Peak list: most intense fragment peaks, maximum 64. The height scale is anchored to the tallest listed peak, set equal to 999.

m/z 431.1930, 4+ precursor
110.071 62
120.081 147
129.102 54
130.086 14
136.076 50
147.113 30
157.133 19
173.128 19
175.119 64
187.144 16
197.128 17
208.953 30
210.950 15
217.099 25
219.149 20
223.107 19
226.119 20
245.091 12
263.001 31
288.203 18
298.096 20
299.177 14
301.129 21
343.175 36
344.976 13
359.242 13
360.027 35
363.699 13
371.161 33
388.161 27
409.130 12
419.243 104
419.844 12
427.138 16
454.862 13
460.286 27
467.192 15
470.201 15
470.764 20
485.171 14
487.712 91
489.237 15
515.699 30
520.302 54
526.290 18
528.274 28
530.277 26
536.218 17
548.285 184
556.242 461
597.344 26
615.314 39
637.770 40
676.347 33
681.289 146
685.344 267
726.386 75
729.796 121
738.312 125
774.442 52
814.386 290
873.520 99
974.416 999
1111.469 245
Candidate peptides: {"VFNSYHC(+57.02)EHEMLR": "99%"}
Calculated monoisotopic mass: 1720.7450 Da; Error: -1.2 ppm; Share of listed intensity explained: 78%; From protein: Glycine cleavage system P-protein N-terminal domain-containing protein (PPAR00522_LOCUS19934, A0A7S0VS26); Location: 612-624
Annotated peaks: 110.071 Imm-H, 120.081 Imm-F, 136.076 Imm-Y, 175.119 y1, 219.149 a2, 288.203 y2, 298.096 int HC(+57.02), 301.129 int YH, 343.175 y5++, 371.161 y8+++, 388.161 int SYH, 409.130 int HC(+57.02)E-H2O, 419.243 y3, 427.138 int HC(+57.02)E, 487.712 y7++, 530.277 y4-H2O, 548.285 y4, 556.242 y8++, 637.770 y9++, 681.289 y10++, 685.344 y5, 729.796 y11-NH3++, 738.312 y11++, 814.386 y6, 974.416 y7, 1111.469 y8

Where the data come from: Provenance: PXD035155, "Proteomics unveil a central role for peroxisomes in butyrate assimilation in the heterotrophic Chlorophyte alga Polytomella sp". Organism: Polytomella sp. SAG 198.80. Experimental condition: strain: SAG 198.80; material: cells; medium: HAP medium with acetate (1 gC/L); time: exponential growth phase. The protease used was trypsin. Analysis was carried out on Q Exactive HF.